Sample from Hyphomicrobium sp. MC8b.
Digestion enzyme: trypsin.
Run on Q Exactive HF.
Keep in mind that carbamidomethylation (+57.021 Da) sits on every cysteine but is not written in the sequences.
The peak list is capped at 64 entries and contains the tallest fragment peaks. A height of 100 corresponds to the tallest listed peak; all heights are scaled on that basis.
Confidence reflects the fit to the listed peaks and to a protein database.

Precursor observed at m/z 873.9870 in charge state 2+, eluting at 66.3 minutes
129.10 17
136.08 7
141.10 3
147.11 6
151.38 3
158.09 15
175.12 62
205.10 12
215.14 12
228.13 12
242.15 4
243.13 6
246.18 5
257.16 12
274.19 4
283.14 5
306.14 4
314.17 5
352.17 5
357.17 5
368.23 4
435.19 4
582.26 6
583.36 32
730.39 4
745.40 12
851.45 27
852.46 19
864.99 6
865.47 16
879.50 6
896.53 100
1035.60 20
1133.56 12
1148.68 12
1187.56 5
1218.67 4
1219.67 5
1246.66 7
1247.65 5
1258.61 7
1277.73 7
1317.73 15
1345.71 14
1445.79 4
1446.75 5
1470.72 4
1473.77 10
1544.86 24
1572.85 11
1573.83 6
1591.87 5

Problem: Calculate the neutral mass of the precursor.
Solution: The calculation (m/z − 1.00728) × 2 returns 1745.959 Da.

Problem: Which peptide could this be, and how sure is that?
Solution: FGFTELRPGQIVQVR
Assignment confidence: 0.99

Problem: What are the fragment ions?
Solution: y(8)+ = 896.53; y(1)+ = 175.12; y(10)++ = 583.36; b(7)+ = 851.45; a(14)+ = 1544.86; y(9)-NH3+ = 1035.60; precursor-NH3++ = 865.47; a(12)+ = 1317.73; y(1)-NH3+ = 158.09; b(12)+ = 1345.71; y(10)-NH3+ = 1148.68; int EL-CO = 215.14; b(10)+ = 1133.56; b(2)+ = 205.10; int VQ = 228.13; y(2)-NH3+ = 257.16; b(14)+ = 1572.85; b(13)+ = 1473.77; y(11)-NH3+ = 1277.73; b(11)+ = 1246.66; int EL = 243.13; precursor-H2O++ = 864.99; b(5)+ = 582.26; y(8)-NH3+ = 879.50; int PGQ = 283.14; a(11)+ isotope = 1219.67; b(3)+ = 352.17; a(13)+ = 1445.79; y(2)+ = 274.19; a(11)+ = 1218.67; int GFT = 306.14; int QI = 242.15

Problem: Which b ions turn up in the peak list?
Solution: b2, b3, b5, b7, b10, b11, b12, b13 and b14.

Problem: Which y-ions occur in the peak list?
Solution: y1, y2, y8 and y10.

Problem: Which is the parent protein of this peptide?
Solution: Cold-shock DNA-binding protein family (SAMN04488557_3855, A0A1I7NVV9, Hyphomicrobium facile), residues 159 to 173 (other genes whose proteins hold it: 1).